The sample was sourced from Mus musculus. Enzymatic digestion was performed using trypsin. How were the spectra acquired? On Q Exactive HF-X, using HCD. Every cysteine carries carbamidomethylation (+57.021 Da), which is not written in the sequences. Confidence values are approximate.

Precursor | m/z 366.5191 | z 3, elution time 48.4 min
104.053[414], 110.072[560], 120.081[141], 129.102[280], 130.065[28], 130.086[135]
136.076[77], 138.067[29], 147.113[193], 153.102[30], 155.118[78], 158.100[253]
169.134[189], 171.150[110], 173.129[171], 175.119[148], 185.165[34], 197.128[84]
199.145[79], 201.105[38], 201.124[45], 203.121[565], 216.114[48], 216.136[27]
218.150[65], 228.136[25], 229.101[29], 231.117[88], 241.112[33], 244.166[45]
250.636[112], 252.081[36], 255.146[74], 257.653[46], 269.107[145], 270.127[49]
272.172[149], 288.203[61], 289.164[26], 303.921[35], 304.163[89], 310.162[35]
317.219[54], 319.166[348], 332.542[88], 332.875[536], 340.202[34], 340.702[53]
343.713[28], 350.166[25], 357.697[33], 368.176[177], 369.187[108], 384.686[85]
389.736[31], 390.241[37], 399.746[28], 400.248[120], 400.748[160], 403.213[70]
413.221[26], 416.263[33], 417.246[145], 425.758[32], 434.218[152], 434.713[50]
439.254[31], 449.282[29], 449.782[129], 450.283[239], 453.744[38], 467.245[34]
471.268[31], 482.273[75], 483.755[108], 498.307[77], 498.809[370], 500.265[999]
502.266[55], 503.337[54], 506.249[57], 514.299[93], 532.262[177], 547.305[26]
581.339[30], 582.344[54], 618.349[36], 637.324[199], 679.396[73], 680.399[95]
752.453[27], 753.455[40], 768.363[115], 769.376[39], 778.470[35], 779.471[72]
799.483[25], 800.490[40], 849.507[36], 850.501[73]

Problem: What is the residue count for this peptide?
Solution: The peptide is 9 residues long.

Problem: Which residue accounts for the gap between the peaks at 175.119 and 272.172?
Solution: Gap: 97.053 | Match: proline (P) | Residue mass: 97.053

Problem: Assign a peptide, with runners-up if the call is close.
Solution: MVVMHPMPR
Probability: 99%
Runners-up: none close

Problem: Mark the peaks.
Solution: y4 = 500.265, a2 = 203.121, imm. H = 110.072, imm. M = 104.053, y5 2+ = 319.166, y5 = 637.324, internal VMH = 368.176, y7 2+ = 434.218, y2 = 272.172, y1 = 175.119, y6 = 768.363, y4 2+ = 250.636, y8 2+ = 483.755, b2 = 231.117, y6 2+ = 384.686, y2-NH3 = 255.146, y3 = 403.213, internal VVMH = 467.245
Likely also present: RPDITPELR (3+), giving y2 = 288.203, b3 = 369.187, y3 = 417.246, b4 = 482.273, y4 = 514.299